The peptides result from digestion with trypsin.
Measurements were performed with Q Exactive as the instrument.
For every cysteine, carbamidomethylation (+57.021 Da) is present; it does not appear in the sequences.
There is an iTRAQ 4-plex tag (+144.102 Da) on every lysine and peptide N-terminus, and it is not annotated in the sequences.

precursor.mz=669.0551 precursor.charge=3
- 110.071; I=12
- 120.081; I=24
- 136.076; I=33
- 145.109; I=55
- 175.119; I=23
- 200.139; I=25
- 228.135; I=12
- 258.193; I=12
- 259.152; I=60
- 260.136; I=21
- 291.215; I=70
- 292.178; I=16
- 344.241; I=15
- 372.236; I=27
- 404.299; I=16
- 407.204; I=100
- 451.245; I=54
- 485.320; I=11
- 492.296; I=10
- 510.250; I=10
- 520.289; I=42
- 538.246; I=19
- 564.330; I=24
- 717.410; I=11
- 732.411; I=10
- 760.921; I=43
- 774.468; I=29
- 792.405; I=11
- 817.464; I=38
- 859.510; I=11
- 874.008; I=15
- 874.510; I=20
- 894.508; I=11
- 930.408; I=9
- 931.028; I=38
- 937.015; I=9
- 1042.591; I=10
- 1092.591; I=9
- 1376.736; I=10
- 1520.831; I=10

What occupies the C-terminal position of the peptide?
K, lysine.

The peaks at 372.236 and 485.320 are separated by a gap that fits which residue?
The spacing of 113.084 matches leucine or isoleucine (L/I), whose residue mass is 113.084.

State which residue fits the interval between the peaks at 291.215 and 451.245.
With a residue mass of 160.031, cysteine (C) with carbamidomethylation matches the gap of 160.030.

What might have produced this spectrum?
NILGGTVFREPIICK
Est. probability: 0.99
Other contenders: none in contention

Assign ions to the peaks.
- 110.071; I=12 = none
- 120.081; I=24 = imm F
- 136.076; I=33 = none
- 145.109; I=55 = cleaved tag
- 175.119; I=23 = none
- 200.139; I=25 = none
- 228.135; I=12 = internal-LGG
- 258.193; I=12 = none
- 259.152; I=60 = b1
- 260.136; I=21 = none
- 291.215; I=70 = y1
- 292.178; I=16 = none
- 344.241; I=15 = a2
- 372.236; I=27 = b2
- 404.299; I=16 = none
- 407.204; I=100 = none
- 451.245; I=54 = y2
- 485.320; I=11 = b3
- 492.296; I=10 = none
- 510.250; I=10 = none
- 520.289; I=42 = none
- 538.246; I=19 = none
- 564.330; I=24 = y3
- 717.410; I=11 = none
- 732.411; I=10 = y11^2
- 760.921; I=43 = y12^2
- 774.468; I=29 = y5
- 792.405; I=11 = none
- 817.464; I=38 = y13^2
- 859.510; I=11 = none
- 874.008; I=15 = y14^2
- 874.510; I=20 = y14^2 M+1
- 894.508; I=11 = none
- 930.408; I=9 = none
- 931.028; I=38 = none
- 937.015; I=9 = none
- 1042.591; I=10 = y7-NH3
- 1092.591; I=9 = none
- 1376.736; I=10 = none
- 1520.831; I=10 = y12